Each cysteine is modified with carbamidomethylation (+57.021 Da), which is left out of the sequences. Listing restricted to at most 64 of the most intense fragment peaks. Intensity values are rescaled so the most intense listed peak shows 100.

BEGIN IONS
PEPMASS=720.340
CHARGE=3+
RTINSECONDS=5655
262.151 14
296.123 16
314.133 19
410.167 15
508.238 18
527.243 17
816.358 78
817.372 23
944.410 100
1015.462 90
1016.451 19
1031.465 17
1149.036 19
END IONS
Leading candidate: DPTNVELFDIAQSNSEHSR
P(correct): 0.90
Monoisotopic mass: 2157.9927 Da; Bonds covered: 7 of 18; Observed mass: 2157.998 Da; Order not fixed by the main ion series: D1-T3, N4-V5, E6-D9, S13-H17, S18-R19
Fragment annotation: y8 (944.410) | y9 (1015.462) | y7 (816.358) | b3 (314.133) | y9++ (508.238) | b9 (1031.465) | b5 (527.243) | b3-H2O (296.123) | b4-H2O (410.167) | y2 (262.151)

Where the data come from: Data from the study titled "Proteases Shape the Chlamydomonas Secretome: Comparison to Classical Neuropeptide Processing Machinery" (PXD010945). Origin (species): Chlamydomonas reinhardtii. Sample details: material: soluble secretome of mating gametes; extract: SDS-PAGE gel slice, tryptic digest. The protein sample was treated with trypsin for digestion. Source instrument: Orbitrap Fusion.